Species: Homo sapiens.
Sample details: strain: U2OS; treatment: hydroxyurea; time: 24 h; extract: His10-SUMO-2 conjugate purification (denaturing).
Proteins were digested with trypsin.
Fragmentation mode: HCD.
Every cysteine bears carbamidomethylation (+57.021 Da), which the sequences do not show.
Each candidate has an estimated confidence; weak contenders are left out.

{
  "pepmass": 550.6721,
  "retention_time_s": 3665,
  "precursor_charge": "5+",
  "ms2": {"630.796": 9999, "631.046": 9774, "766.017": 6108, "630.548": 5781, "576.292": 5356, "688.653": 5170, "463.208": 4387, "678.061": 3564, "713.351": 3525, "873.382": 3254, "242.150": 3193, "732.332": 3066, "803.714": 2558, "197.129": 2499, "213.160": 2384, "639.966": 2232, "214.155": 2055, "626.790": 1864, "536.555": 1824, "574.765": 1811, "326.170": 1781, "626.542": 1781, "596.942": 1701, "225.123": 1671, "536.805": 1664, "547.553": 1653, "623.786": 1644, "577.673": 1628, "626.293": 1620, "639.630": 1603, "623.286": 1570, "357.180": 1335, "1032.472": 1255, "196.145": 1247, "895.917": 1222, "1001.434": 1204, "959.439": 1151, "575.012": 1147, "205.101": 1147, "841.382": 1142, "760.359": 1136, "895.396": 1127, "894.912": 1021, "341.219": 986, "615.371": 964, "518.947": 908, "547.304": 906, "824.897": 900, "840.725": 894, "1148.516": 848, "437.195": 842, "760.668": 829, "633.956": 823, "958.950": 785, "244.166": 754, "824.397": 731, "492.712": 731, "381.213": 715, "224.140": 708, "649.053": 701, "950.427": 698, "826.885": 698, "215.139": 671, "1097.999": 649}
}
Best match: VLQLTMFQHRYSPFQCHICQR
Estimated confidence: 0.99
Modifications: only the fixed ones | Theoretical neutral mass: 2748.3199 Da | Measured neutral mass: 2748.324 Da | Stretches of unproven order: V1-L2, H9-S12, C19-R21
Fragment annotation: 766.017 = y17+++, 576.292 = y4+, 688.653 = y15+++, 463.208 = y3+, 713.351 = y5+, 873.382 = y6+, 242.150 = LQ internal, 732.332 = y16+++, 803.714 = y18+++, 197.129 = LT-H2O internal, 213.160 = b2+, 639.966 = y14+++ isotope, 214.155 = LQ-CO internal, 574.765 = y8++, 596.942 = y13+++, 623.786 = y9++ isotope, 639.630 = y14+++, 623.286 = y9++, 357.180 = y5++, 1032.472 = y15++, 1001.434 = y7+, 894.912 = y13++, 341.219 = b3+, 1148.516 = y8+, 437.195 = y6++, 958.950 = y14++, 492.712 = y7-NH3++, 950.427 = y14-NH3++, 215.139 = LT internal, 1097.999 = y16++